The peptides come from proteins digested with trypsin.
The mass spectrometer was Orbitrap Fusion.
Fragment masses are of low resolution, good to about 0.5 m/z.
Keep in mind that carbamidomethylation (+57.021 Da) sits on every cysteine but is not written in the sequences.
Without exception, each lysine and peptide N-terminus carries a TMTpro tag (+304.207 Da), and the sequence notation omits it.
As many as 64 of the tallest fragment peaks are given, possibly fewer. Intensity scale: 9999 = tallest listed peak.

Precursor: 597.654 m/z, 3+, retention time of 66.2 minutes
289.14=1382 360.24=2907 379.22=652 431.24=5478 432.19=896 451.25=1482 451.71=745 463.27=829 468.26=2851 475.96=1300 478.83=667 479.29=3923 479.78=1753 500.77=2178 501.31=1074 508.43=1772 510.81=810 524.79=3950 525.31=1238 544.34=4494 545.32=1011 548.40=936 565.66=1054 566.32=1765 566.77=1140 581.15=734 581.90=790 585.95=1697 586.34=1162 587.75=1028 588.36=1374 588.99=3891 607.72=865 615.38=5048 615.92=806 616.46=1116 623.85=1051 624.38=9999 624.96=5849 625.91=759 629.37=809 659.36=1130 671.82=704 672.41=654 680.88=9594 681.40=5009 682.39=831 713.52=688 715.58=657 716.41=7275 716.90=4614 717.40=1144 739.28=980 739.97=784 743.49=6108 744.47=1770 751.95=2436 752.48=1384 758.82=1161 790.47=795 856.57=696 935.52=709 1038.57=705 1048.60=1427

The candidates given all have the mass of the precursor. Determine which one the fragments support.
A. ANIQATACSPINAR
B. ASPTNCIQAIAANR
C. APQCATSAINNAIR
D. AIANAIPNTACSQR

Answer: B

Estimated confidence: 0.99
Fragment matches: 289.14 y2; 360.24 y3; 431.24 y4; 432.19 y4 M+1; 463.27 b2; 524.79 b7²⁺; 544.34 y5; 545.32 y5 M+1; 588.99 b8²⁺; 615.38 y6; 624.38 b9²⁺; 671.82 b10-H2O²⁺; 680.88 b10²⁺; 716.41 b11²⁺; 743.49 y7; 744.47 y7 M+1; 751.95 b12²⁺; 856.57 y8; 935.52 b6; 1048.60 b7